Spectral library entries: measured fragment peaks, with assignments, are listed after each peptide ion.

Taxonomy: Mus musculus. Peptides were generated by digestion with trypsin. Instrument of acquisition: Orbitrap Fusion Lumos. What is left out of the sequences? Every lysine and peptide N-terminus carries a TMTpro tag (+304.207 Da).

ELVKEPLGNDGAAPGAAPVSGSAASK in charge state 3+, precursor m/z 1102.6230
155.081(0.07) [internal PG] 169.133(0.12) [internal PV-CO] 197.128(0.07) [internal PV] 226.118(0.26) [internal APG] 230.169(0.19)
232.176(0.05) 233.179(0.11) 269.160(0.09) 284.159(0.06) [internal PVS] 297.155(0.27) [internal GAAP]
305.213(0.18) [whole tag] 368.191(0.05) 388.287(0.13) 394.207(0.05) [internal PGAAP] 406.262(0.04) [a1]
434.256(0.27) [b1] 451.319(0.33) [y1] 481.240(0.05) 493.276(0.07) [internal PGAAPV] 499.248(0.04) [internal PVSGSA]
538.351(0.50) [y2] 547.340(0.25) [b2] 562.351(0.05) [internal KE] 570.287(0.07) 609.388(0.41) [y3]
646.409(0.26) [b3] 680.426(0.24) [y4] 767.457(0.15) [y5] 774.503(0.05) [internal LVKE] 824.478(0.35) [y6]
911.511(0.52) [y7] 947.499(0.05) 1010.580(0.09) [y8] 1029.078(0.05) [b15^2] 1047.617(0.09)
1078.711(0.25) [b4] 1089.620(0.12) [y9-H2O] 1107.631(1.00) [y9] 1178.669(0.20) [y10] 1179.760(0.05) [a5]
1186.641(0.05) 1207.753(0.71) [b5] 1249.687(0.06) 1304.807(0.05) [b6] 1306.731(0.07) [y12]
1389.892(0.08) [a7] 1403.780(0.55) [y13] 1417.888(0.23) [b7] 1474.828(0.05) [y14] 1474.913(0.05) [b8]
1588.955(0.10) [b9] 1703.980(0.36) [b10] 1742.938(0.05) 1761.002(0.27) [b11] 1786.001(0.05)
1804.045(0.18) [a12] 1832.039(0.50) [b12] 1875.085(0.09) [a13] 1885.068(0.06) [b13-H2O] 1903.074(0.47) [b13]
2058.155(0.10) 2100.231(0.05) 2128.190(0.06) [b16] 2200.218(0.08)
Estimated confidence: very high

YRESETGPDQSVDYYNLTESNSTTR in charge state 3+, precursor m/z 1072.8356
136.075(0.30) [Y immonium] 175.118(0.18) [y1] 178.303(0.06) 203.103(0.05) [internal TT] 213.086(0.05) [internal PD]
228.135(0.05) [internal NL] 230.170(0.05) 251.102(0.06) 276.167(0.06) [y2] 278.113(0.07) [internal YN]
299.138(0.05) 341.145(0.05) [internal PDQ] 377.213(0.11) [y3] 464.245(0.08) [y4] 485.753(0.05)
561.263(0.09) [y5-NH3] 578.289(0.06) [y5] 665.320(0.30) [y6] 679.339(0.05) 794.363(0.18) [y7]
813.907(0.11) 823.426(0.05) [b4-NH3] 851.377(0.05) 884.919(0.43) [b13^2] 895.410(0.44) [y8]
969.492(0.09) [b5] 1008.496(0.30) [y9] 1053.517(0.10) [b6-NH3] 1122.535(0.32) [y10] 1127.568(0.11) [b7]
1178.504(0.07) 1267.659(0.05) 1285.600(0.26) [y11] 1339.645(0.76) [b9] 1439.710(0.05) [a10]
1448.661(0.28) [y12] 1467.702(0.22) [b10] 1470.688(0.04) 1495.171(0.05) 1510.170(0.04)
1524.725(0.05) 1527.736(0.09) 1536.723(0.11) [b11-H2O] 1547.675(0.07) 1554.733(0.17) [b11]
1563.693(0.20) [y13] 1609.684(0.06) 1612.711(0.11) 1626.814(0.04) 1654.807(0.05)
1664.739(0.05) 1750.828(0.05) [b13-H2O] 1769.831(1.00) 1860.835(0.06) [y16-NH3] 1878.855(0.12)
1903.922(0.11) 1931.889(0.08) [b14] 2095.963(0.08) 2210.014(0.21) 3040.345(0.07)
3044.352(0.13) 3056.367(0.04) 3058.357(0.15) 3200.484(0.08)
Estimated confidence: very high

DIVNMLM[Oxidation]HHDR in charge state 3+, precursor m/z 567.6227
110.071(0.63) [H immonium] 112.087(0.05) [R-NH3 immonium] 120.081(0.08) 136.075(0.13) 159.091(0.06)
175.119(0.51) [y1] 178.306(0.05) 213.087(0.07) 230.170(0.22) 238.082(0.10)
253.093(0.10) 271.176(0.05) 290.146(0.10) [y2] 305.214(0.90) [whole tag] 314.181(0.05)
321.209(0.06) 322.241(0.07) 323.225(0.69) 364.251(0.05) 373.721(0.06)
388.289(0.10) 390.302(0.05) 392.247(0.05) [a1] 418.298(0.11) 420.241(0.44) [b1]
427.205(0.25) [y3] 436.228(0.07) 440.284(0.05) 451.320(0.48) 496.323(0.05)
505.332(0.05) [a2] 538.352(0.09) 539.281(0.07) 548.373(0.07) 560.329(0.05)
564.263(0.37) [y4] 565.363(0.10) 585.662(0.07) 595.393(0.06) 598.388(0.08)
632.392(0.33) [b3] 647.301(0.40) [y5-CH4SO] 704.729(0.05) 711.298(0.11) [y5] 723.340(0.08)
746.436(0.67) [b4] 760.385(0.28) [y6-CH4SO] 782.475(0.07) 819.348(0.05) 877.476(0.21) [b5]
886.407(0.08) 891.424(0.12) [y7-CH4SO] 909.532(0.16) 973.541(0.16) [b6-NH3] 1005.469(0.13) [y8-CH4SO]
1065.644(0.64) 1069.454(0.07) 1069.669(0.98) 1073.602(0.06) [b7-CH4SO] 1104.536(0.05) [y9-CH4SO]
1133.707(1.00) 1391.740(0.05) 1542.859(0.10) 1636.858(0.12)
Estimated confidence: very high

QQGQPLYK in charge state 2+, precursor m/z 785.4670
175.119(0.11) 202.050(0.06) 230.170(0.25) 232.177(0.07) 233.181(0.15)
235.075(0.12) 305.215(0.27) [whole tag] 306.112(0.05) 321.210(0.12) 323.225(0.06)
331.683(0.08) 373.150(0.08) 380.210(0.05) 388.288(0.05) 405.279(0.10) [a1]
408.720(0.05) 414.280(0.13) 417.233(0.10) 433.274(0.46) [b1] 442.274(0.37)
451.320(0.40) [y1] 472.218(0.06) 503.759(0.20) 517.755(0.71) 524.284(0.06)
533.338(0.05) [a2] 553.293(0.11) 561.332(0.24) [b2] 567.289(0.16) 577.341(0.11)
595.358(0.06) 596.810(0.05) 601.799(0.30) 605.338(0.19) 610.806(0.19)
614.385(0.39) [y2] 618.353(0.22) [b3] 635.381(0.15) 643.321(0.07) 652.326(0.05)
662.359(0.29) 665.388(0.07) 675.316(0.06) 718.417(0.37) [a4] 746.413(0.85) [b4]
776.956(0.10) [p-NH3^2] 816.435(0.08) 824.521(1.00) [y4] 833.459(0.16) 928.558(0.07) [a6]
934.576(0.06) 956.550(0.23) [b6] 1006.508(0.07) 1009.603(0.15) [y6] 1034.503(0.20)
1091.618(0.06) [a7] 1105.584(0.07) 1119.614(0.14) [b7] 1137.653(0.09) [y7] 1202.582(0.07)
1392.773(0.10) 1397.778(0.08) 1408.787(0.14) 1409.786(0.34)
Estimated confidence: very high